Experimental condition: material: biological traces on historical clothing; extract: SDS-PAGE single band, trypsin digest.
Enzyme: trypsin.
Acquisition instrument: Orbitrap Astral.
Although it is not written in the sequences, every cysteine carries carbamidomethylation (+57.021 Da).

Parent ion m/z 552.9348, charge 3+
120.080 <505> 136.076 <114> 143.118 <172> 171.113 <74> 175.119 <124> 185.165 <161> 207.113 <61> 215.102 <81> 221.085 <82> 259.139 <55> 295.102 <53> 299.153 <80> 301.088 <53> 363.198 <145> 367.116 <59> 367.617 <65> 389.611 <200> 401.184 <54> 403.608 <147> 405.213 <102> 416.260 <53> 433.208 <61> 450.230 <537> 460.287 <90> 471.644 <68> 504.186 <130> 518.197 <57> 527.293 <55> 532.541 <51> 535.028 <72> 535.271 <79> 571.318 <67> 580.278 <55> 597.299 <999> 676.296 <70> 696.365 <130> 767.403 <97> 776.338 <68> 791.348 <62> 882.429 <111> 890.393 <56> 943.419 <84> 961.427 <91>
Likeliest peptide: GLTM[Oxidation]EQVDAVFSSTR
Confidence: 0.99
Modified residues: oxidation on M4
Theoretical neutral mass: 1655.7825 Da
Error: +0.1 ppm
Bond coverage: 9 of 14
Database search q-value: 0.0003
Measured neutral mass: 1655.783 Da
Fragment annotation:
120.080 <505>[Imm-F] 136.076 <114>[?] 143.118 <172>[a2] 171.113 <74>[b2] 175.119 <124>[y1] 185.165 <161>[?] 207.113 <61>[?] 215.102 <81>[internal-VD] 221.085 <82>[?] 259.139 <55>[y2-NH3] 295.102 <53>[?] 299.153 <80>[y5(2+)] 301.088 <53>[?] 363.198 <145>[y3] 367.116 <59>[?] 367.617 <65>[?] 389.611 <200>[?] 401.184 <54>[b4-H2O] 403.608 <147>[?] 405.213 <102>[internal-AVFS] 416.260 <53>[?] 433.208 <61>[y4-NH3] 450.230 <537>[y4] 460.287 <90>[?] 471.644 <68>[?] 504.186 <130>[?] 518.197 <57>[?] 527.293 <55>[?] 532.541 <51>[?] 535.028 <72>[?] 535.271 <79>[?] 571.318 <67>[?] 580.278 <55>[?] 597.299 <999>[y5] 676.296 <70>[b6] 696.365 <130>[y6] 767.403 <97>[y7] 776.338 <68>[?] 791.348 <62>[?] 882.429 <111>[y8] 890.393 <56>[b8] 943.419 <84>[b9-H2O] 961.427 <91>[b9]